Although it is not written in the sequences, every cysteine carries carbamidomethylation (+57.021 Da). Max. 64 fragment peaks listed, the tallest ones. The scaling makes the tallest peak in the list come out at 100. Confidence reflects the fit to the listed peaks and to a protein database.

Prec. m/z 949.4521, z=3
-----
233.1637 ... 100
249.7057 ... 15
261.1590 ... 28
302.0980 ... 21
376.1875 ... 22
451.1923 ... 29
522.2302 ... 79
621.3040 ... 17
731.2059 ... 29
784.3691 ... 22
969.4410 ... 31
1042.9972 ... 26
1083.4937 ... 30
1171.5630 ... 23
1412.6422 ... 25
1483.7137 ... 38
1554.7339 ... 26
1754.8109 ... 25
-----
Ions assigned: a2 (233.1637); b2 (261.1590); int. DEG (302.0980); b3 (376.1875); y4 (451.1923); y5 (522.2302); y6 (621.3040); y7 (784.3691); y9 (969.4410); y19^2 (1042.9972); y10 (1083.4937); y22^2 (1171.5630); y12 (1412.6422); y13 (1483.7137); y14 (1554.7339)
Top hit: FLDEGSLCGLSIAASK(gg)NGQYVACGSK, probability 99%
Modified residues: a diglycine remnant of ubiquitin on K16; Monoisotopic mass: 2845.3375 Da; Precursor mass error: -1.1 ppm; Matched intensity: 88%; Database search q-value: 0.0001; Protein match: U3 small nucleolar RNA-associated protein 18 homolog (Utp18, Q5SSI6); Order not fixed by the main ion series: F1-L2, G5-L7, C8-I12, S15-K16, G18-Q19, C23-K26

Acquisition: Organism(s): Mus musculus. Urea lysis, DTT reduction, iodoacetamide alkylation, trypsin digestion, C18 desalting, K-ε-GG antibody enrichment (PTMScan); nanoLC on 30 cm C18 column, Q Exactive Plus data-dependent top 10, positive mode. Sample conditions: material: macrophages; treatment: vehicle (PBS); extract: K-ε-GG ubiquitin remnant peptide enrichment. Enzymatic digestion was performed using trypsin. Precursors were fragmented using HCD.